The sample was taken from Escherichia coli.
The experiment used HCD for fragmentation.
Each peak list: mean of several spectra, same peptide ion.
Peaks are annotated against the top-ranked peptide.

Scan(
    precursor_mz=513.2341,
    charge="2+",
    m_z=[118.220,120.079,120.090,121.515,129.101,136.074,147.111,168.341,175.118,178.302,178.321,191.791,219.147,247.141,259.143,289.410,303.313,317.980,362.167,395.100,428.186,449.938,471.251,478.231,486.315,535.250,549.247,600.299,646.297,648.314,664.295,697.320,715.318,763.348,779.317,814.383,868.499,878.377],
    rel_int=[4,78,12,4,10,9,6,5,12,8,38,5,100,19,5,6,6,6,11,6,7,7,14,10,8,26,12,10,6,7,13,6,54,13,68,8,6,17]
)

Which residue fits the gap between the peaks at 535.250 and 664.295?
Observed difference: 129.045. Matching residue: glutamate (E). Residue mass: 129.043.

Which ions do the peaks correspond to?
147.111 is y1, 478.231 is y4, 535.250 is y5, 664.295 is y6, 779.317 is y7, 878.377 is y8, 247.141 is b2, 362.167 is b3, 129.101 is y1-H2O, 471.251 is y5-CH4SO, 600.299 is y6-CH4SO, 715.318 is y7-CH4SO, 814.383 is y8-CH4SO, 219.147 is a2, 120.079 is immonium F

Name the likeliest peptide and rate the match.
{"FVDEGPSM(+15.99)K": "99%"}